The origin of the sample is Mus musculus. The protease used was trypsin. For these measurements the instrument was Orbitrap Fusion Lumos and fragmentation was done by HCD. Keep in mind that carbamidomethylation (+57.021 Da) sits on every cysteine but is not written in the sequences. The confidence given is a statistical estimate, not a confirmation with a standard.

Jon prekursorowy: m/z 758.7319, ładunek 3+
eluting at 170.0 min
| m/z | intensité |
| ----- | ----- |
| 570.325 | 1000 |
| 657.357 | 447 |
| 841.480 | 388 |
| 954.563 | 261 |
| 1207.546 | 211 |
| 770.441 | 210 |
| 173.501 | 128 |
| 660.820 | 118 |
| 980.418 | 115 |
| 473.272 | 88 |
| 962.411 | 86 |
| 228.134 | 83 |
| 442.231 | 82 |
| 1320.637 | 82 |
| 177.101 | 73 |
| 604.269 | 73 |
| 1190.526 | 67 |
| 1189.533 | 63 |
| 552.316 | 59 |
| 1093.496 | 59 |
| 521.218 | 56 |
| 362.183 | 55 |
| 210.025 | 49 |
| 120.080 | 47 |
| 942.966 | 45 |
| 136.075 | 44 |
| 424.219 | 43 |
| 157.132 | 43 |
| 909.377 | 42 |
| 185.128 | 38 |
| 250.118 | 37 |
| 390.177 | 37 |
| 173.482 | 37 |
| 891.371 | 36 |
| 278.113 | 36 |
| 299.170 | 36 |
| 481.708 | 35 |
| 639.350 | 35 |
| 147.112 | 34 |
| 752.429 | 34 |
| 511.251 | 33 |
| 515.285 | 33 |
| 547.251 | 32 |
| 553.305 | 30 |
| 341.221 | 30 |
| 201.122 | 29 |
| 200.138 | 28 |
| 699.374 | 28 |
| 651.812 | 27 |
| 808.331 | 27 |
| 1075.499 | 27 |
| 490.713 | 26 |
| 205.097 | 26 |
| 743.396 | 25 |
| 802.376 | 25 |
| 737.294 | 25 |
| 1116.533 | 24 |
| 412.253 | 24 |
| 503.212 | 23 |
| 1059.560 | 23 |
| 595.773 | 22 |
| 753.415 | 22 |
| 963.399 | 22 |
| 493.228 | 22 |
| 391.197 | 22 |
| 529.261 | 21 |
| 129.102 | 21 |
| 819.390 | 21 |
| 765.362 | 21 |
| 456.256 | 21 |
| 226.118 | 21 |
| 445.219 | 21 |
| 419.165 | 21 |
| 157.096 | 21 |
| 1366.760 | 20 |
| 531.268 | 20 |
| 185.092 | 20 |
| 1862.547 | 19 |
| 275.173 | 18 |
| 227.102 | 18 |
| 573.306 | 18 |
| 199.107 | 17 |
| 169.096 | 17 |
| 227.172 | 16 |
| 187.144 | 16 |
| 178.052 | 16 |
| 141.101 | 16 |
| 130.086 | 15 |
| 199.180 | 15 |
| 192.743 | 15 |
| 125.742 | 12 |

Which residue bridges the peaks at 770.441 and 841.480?
Between the peaks lies a gap of 71.039, matching alanine (A), for which the residue mass is 71.037.

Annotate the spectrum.
120.080 Imm-F
129.102 y1-H2O
130.086 y1-NH3
147.112 y1
157.096 int. SP-CO
157.132 int. AL-CO
177.101 a2
185.092 int. SP
185.128 int. AL
199.107 int. PT
201.122 int. LS
205.097 b2
228.134 y4-H2O 2+
275.173 y2
299.170 int. ALN
341.221 int. LNI
362.183 a5
390.177 b5
412.253 int. ALNI
424.219 int. PPTQ
473.272 y4
503.212 b6-H2O
521.218 b6
552.316 y5-H2O
570.325 y5
639.350 y6-H2O
657.357 y6
737.294 b8
752.429 y7-H2O
753.415 y7-NH3
770.441 y7
808.331 b9
841.480 y8
891.371 b10-H2O
909.377 b10
954.563 y9
962.411 b11-H2O
980.418 b11
1093.496 b12
1189.533 b13-H2O
1190.526 b13-NH3
1207.546 b13
1320.637 b14

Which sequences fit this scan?
  GFGGAMTDATALNILALSPPTQK (99%)

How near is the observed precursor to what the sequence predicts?
The calculated m/z comes out at 758.7315, for an error of +0.6 ppm.